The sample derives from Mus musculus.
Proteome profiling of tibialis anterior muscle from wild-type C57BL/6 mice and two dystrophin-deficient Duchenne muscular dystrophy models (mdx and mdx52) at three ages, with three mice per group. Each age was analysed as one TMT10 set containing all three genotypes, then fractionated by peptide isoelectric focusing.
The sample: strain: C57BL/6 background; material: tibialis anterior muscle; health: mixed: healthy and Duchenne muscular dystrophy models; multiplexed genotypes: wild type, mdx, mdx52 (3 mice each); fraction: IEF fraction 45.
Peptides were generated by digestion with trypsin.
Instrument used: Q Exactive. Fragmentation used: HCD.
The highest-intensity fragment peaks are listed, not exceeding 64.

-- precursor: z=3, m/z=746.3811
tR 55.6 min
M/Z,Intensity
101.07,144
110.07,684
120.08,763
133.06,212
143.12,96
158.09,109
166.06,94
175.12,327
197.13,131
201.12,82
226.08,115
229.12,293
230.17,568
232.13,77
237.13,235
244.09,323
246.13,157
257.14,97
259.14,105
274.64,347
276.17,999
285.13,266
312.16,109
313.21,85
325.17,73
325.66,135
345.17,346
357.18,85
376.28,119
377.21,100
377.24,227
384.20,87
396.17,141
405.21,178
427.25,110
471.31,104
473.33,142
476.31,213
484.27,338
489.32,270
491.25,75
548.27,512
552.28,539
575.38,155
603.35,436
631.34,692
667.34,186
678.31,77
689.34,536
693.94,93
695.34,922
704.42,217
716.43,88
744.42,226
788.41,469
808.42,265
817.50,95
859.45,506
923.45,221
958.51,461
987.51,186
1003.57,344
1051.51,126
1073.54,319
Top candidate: (+229.16)-M(+15.99)NGFIDQIDGIVHFETR
Probability: 0.99
Modifications: a TMT 6/10/11-plex tag on the N-terminus and oxidation on M1
Elemental formula: C96[13C]4H154N25[15N]O30S
Calculated mass: 2236.1149 Da
Share of listed intensity explained: 75%
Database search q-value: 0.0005
Protein match: COP9 signalosome complex subunit 4 (Cops4, O88544)
Protein's organism: Mus musculus
Neutral mass: 2236.121 Da
Peaks accounted for: 175.12 y_1, 276.17 y_2, 405.21 y_3, 552.28 y_4, 689.34 y_5, 345.17 y_5++, 788.41 y_6, 958.51 y_8, 1073.54 y_9, 377.21 b_1, 491.25 b_2, 548.27 b_3, 695.34 b_4, 808.42 b_5, 923.45 b_6, 1051.51 b_7, 158.09 y_1-NH3, 259.14 y_2-NH3, 427.25 b_2-CH4SO, 484.27 b_3-CH4SO, 631.34 b_4-CH4SO, 678.31 b_4-NH3, 744.42 b_5-CH4SO, 859.45 b_6-CH4SO, 987.51 b_7-CH4SO, 667.34 a_4, 201.12 int ID-CO, 229.12 int ID, 237.13 int VH, 244.09 int DQ, 257.14 int HF-CO, 285.13 int HF, 357.18 int IDQ, 384.20 int VHF, 101.07 immonium Q, 110.07 immonium H, 120.08 immonium F, 230.17 tag ion